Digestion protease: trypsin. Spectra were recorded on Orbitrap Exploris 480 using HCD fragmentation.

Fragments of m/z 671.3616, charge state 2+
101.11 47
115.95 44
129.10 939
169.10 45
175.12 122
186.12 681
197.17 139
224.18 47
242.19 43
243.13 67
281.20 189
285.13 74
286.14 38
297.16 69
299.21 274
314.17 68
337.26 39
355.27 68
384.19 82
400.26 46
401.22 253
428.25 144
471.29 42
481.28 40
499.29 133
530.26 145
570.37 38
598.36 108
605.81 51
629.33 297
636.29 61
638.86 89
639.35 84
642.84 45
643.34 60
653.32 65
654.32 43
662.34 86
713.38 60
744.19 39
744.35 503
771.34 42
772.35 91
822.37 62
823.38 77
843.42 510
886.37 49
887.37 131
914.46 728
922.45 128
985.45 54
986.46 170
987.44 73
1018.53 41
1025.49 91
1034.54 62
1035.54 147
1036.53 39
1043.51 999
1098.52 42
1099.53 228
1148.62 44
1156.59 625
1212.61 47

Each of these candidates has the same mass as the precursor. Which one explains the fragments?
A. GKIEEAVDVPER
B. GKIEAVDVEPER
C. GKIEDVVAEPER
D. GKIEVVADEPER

Option B.

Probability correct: 0.99
Peaks accounted for:
101.11,imm(K)
169.10,b2-NH3
175.12,y1
186.12,b2
242.19,KI internal
243.13,IE internal
281.20,b3-H2O
286.14,AVD internal
299.21,b3
314.17,IEA internal
384.19,y3-NH3
400.26,a4
401.22,y3
428.25,b4
481.28,b5-H2O
499.29,b5
530.26,y4
570.37,a6
598.36,b6
629.33,y5
642.84,y11^2
643.34,y11^2 M+1
713.38,b7
744.35,y6
843.42,y7
914.46,y8
1025.49,y9-H2O
1043.51,y9
1156.59,y10